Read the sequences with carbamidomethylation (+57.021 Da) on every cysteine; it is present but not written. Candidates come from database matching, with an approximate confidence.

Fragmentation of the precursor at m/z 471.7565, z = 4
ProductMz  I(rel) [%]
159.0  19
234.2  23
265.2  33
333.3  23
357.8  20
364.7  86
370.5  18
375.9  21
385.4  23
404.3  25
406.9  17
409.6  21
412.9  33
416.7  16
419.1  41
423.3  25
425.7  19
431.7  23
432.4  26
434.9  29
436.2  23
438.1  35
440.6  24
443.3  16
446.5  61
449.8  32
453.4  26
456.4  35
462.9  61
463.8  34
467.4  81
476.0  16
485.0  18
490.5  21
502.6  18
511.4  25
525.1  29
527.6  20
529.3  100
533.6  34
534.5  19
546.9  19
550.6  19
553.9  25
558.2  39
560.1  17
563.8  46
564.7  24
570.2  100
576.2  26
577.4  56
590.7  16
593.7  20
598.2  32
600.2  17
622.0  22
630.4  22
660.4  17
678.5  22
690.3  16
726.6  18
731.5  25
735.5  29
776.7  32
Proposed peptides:
#1 SAQKSGMKPTHTTPVVSK	99%
Modifications: none | Molecular formula: C80H138N24O26S | Precursor error: +1.8 ppm | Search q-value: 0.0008 | Protein's organism: Pogona vitticeps
Fragment ions:
159.0 → b2+
234.2 → y2+
265.2 → y5++
333.3 → y3+
419.1 → b12+++
432.4 → y4+
467.4 → p-H2O++++
529.3 → y5+
533.6 → y15+++ or y10++
577.4 → b11++
598.2 → y11++
630.4 → y6+
678.5 → b13++
690.3 → b7+
731.5 → y7+
735.5 → y14++
776.7 → b15++

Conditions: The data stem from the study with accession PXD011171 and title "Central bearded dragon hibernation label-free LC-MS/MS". The sample originates from Pogona vitticeps. Proteins were digested with trypsin. Run on Orbitrap Fusion Lumos. Fragments were measured at unit resolution, so match them within 0.5 m/z.